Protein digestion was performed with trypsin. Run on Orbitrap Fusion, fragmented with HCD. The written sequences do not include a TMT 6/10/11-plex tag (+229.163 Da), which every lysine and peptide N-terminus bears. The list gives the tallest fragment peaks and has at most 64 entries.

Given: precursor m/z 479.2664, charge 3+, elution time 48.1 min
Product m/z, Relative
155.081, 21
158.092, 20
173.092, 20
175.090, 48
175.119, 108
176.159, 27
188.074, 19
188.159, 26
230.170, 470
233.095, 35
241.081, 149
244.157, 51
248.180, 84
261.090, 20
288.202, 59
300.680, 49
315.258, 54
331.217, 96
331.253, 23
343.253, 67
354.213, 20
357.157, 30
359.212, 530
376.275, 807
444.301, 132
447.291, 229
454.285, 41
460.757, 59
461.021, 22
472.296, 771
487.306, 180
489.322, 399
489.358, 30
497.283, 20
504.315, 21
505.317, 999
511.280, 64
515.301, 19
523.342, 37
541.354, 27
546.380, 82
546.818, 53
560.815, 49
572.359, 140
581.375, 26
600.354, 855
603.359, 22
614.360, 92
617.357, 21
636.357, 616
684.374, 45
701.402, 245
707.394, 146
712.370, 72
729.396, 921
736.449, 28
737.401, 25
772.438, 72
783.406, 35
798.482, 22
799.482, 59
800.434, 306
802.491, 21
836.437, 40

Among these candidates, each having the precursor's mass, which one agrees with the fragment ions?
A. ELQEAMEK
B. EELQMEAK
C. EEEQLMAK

A fits best.

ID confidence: secure, 99%
What each peak is: 505.317 y2+, 729.396 b4+, 600.354 b3+, 376.275 y1+, 472.296 b2+, 636.357 y3+, 359.212 b1+, 230.170 intact tag, 800.434 b5+, 701.402 a4+, 487.306 y2-H2O+, 707.394 y4+, 572.359 a3+, 444.301 a2+, 331.217 a1+, 712.370 b4-NH3+, 772.438 a5+, 244.157 y2-H2O++, 454.285 b2-H2O+, 836.437 y5+, 783.406 b5-NH3+, 233.095 int. ME-CO, 261.090 int. ME